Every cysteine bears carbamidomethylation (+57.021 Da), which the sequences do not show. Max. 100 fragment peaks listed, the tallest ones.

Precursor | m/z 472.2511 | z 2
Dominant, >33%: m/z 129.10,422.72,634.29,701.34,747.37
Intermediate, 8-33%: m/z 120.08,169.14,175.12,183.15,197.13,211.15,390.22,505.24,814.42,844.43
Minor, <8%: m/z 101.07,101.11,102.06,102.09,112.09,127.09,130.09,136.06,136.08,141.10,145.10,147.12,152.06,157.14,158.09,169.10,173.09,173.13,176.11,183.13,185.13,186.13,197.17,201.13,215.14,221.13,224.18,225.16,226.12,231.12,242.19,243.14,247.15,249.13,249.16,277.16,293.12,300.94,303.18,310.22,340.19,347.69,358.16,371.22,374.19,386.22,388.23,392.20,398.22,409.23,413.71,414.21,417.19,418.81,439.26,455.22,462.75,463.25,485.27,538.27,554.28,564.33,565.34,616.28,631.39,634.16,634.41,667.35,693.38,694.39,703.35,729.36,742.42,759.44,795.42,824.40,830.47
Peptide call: VPLEDTNR
Match confidence: 99%
Theoretical neutral mass: 942.4771 Da
Precursor error: +11.2 ppm
Matched intensity: 59%
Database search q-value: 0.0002
Residues whose order the peaks leave open: T6-N7
Fragment ions: 102.06 is imm. E, 112.09 is imm. R-NH3, 158.09 is y1-NH3, 169.14 is a2, 175.12 is y1, 183.15 is internal PL-CO, 197.13 is b2, 211.15 is internal PL, 215.14 is internal LE-CO, 243.14 is internal LE, 310.22 is b3, 340.19 is internal PLE, 358.16 is internal LED, 374.19 is y6^2, 390.22 is y3, 413.71 is y7-H2O^2, 414.21 is y7-NH3^2, 422.72 is y7^2, 439.26 is b4, 455.22 is internal PLED, 463.25 is precursor-H2O^2, 505.24 is y4, 554.28 is b5, 616.28 is y5-H2O, 634.29 is y5, 747.37 is y6, 844.43 is y7
Probable second peptide in the scan: KLYEYAR (2+, m/z 471.76): 242.19 is b2, 409.23 is y3, 538.27 is y4, 701.34 is y5, 814.42 is y6

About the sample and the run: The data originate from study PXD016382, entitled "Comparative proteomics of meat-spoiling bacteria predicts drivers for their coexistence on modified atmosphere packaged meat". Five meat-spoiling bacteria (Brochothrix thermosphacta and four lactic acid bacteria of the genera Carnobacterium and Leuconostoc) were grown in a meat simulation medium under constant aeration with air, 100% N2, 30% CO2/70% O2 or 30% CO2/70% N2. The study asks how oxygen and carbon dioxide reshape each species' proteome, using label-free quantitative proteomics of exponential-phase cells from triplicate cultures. Conditions of this sample: material: bacterial cells; medium: meat simulation medium; time: exponential growth phase. The enzyme used for digestion was trypsin. Data were collected with HCD fragmentation on Q Exactive HF-X.